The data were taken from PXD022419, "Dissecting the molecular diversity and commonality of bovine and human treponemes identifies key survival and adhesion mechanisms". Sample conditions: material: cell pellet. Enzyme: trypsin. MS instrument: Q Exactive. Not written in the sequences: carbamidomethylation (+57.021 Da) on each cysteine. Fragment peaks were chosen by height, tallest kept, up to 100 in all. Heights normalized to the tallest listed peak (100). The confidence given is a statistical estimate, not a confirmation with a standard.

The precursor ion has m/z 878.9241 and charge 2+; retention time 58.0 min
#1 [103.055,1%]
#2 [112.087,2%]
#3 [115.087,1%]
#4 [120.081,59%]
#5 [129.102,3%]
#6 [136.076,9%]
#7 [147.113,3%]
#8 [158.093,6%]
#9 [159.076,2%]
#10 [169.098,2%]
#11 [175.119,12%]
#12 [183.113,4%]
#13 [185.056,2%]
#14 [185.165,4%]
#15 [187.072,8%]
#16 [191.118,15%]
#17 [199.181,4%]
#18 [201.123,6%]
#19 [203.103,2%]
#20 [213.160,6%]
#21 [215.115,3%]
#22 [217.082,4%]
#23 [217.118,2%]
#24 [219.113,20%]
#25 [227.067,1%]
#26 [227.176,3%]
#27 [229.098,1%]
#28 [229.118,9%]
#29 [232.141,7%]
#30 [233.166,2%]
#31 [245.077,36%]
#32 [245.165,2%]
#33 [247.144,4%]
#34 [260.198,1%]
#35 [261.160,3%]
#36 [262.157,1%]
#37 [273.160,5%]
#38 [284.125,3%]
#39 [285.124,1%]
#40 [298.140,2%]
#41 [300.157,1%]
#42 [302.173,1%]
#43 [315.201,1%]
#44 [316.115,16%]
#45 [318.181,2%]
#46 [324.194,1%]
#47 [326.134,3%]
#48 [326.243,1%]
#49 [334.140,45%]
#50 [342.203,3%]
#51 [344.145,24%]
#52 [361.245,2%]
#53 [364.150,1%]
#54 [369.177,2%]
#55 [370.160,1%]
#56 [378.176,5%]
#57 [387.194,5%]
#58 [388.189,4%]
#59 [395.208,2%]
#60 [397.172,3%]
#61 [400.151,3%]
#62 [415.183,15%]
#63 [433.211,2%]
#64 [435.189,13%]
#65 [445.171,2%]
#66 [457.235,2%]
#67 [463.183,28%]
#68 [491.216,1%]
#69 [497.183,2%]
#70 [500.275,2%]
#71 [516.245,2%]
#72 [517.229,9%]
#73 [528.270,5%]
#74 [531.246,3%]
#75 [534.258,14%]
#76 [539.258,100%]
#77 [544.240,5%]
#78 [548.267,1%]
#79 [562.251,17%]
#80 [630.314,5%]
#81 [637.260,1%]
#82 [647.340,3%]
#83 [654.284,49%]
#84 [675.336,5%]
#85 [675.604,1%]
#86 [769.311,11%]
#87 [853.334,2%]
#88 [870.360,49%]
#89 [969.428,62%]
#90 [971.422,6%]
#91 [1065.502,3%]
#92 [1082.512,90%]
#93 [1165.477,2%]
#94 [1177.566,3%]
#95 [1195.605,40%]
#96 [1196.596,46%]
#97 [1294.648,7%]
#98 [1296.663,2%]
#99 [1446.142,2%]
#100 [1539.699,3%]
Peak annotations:
175.12 → y1 +R
232.14 → y2 +G
395.21 → y3 +Y
539.26 → y5 +GS
654.28 → y6 +D
769.31 → y7 +D
870.36 → y8 +T
969.43 → y9 +V
1082.51 → y10 +I
1195.61 → y11 +I
219.11 → b2 +FA
334.14 → b3 +D
463.18 → b4 +E
562.25 → b5 +V
675.34 → b6 +I
158.09 → y1-NH3
215.12 → y2-NH3
378.18 → y3-NH3
637.26 → y6-NH3
853.33 → y8-NH3
445.17 → b4-H2O
544.24 → b5-H2O
191.12 → a2
435.19 → a4
534.26 → a5
647.34 → a6
159.08 → internal AD-CO
183.11 → internal VT-H2O
185.17 → internal VI-CO
187.07 → internal AD
199.18 → internal II-CO
201.12 → internal VT
213.16 → internal VI
217.08 → internal TD
227.07 → internal DE-H2O
227.18 → internal II
229.12 → internal EV
245.08 → internal DE
316.12 → internal ADE
324.19 → internal EVI-H2O
326.13 → internal DEV-H2O
326.24 → internal VII
342.20 → internal EVI
344.15 → internal DEV
415.18 → internal ADEV
112.09 → imm R-NH3
120.08 → imm F
136.08 → imm Y
Proposed sequence: FADEVIIVTDDGSYGR
Chance of being right: 0.99
Other possibilities: none in contention
PTMs: none
Molecular formula: C77H117N19O28
Calculated mass: 1755.8315 Da
Mass error: +1.2 ppm
Bonds covered: 13 of 15
Neutral mass: 1755.834 Da
Order not fixed by the main ion series: F1-A2, G12-S13